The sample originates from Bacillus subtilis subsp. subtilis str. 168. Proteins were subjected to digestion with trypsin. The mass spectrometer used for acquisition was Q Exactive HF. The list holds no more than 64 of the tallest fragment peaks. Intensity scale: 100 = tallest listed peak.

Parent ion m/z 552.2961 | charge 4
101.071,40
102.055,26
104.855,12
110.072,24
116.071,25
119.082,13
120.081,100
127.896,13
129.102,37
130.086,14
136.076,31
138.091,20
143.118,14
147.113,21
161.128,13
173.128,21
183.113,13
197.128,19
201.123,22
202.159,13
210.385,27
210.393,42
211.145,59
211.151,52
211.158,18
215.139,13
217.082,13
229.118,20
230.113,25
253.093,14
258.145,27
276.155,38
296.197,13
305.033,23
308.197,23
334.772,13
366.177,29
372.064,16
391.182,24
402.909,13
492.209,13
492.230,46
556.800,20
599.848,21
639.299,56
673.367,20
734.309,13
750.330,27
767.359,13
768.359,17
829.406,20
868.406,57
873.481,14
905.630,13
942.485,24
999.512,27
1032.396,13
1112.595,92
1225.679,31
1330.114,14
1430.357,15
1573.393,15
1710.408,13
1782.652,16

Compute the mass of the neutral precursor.
Neutral mass = 4 × (m/z − 1.00728) = 2205.155 Da.

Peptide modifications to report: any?
No modification to report.

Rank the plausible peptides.
1. IDTLRDDIIGLITQFTDEK [0.99]

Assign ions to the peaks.
immonium Q: 101.07
immonium E: 102.06
immonium F: 120.08
y1-H2O: 129.10
y1-NH3: 130.09
y1: 147.11
int. TL-H2O: 197.13
a2: 201.12
int. TL: 215.14
int. DT: 217.08
b2: 229.12
int. TQ: 230.11
y2-H2O: 258.15
y2: 276.16
y3: 391.18
int. QFTD: 492.21
y4: 492.23
b10^2+: 556.80
y5: 639.30
y6-NH3: 750.33
y6: 767.36
b7: 829.41
y7: 868.41
b8: 942.49
b10: 1112.60
b11: 1225.68